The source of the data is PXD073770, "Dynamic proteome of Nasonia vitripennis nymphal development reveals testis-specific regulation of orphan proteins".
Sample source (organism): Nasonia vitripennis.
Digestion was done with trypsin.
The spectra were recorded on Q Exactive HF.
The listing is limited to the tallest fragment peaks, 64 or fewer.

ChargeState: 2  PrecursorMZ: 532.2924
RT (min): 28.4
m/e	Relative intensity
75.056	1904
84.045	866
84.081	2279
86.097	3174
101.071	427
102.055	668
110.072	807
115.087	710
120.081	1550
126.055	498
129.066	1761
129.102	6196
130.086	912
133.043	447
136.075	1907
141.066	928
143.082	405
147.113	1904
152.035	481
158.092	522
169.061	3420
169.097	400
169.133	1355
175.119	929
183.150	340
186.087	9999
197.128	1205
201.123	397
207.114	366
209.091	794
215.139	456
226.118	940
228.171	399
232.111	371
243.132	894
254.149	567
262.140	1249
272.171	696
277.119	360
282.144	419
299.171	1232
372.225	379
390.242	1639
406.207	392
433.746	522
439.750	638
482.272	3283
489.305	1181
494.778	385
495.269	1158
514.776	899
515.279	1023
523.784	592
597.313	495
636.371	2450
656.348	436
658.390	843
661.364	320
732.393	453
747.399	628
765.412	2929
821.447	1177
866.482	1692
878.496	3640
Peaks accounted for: b2 at 186.087 | y1-H2O at 129.102 | y7 at 878.496 | b2-NH3 at 169.061 | Imm-L/I at 86.097 | y6 at 765.412 | y5 at 636.371 | Imm-K-NH3 at 84.081 | y1 at 147.113 | Imm-F at 120.081 | y2 at 262.140 | b3 at 299.171 | y4 at 489.305 | y8-NH3 2+ at 495.269 | y1-NH3 at 130.086 | internal LE at 243.132 | Imm-E-H2O at 84.045 | Imm-E at 102.055 | y7 2+ at 439.750 | y6-H2O at 747.399 | prec-NH3 2+ at 523.784 | a2 at 158.092 | internal LE-CO at 215.139 | Imm-Q at 101.071 | b3-NH3 at 282.144 | internal VK at 228.171 | y8-H2O 2+ at 494.778 | y3-H2O at 372.225 | internal EF at 277.119
Sequence: GQLEFVKDK
Conf.: 0.99
Alternatives: nothing close
Molecular formula: C48H78N12O15 | Error: -0.7 ppm | Residues whose order the peaks leave open: G1-Q2, V6-K7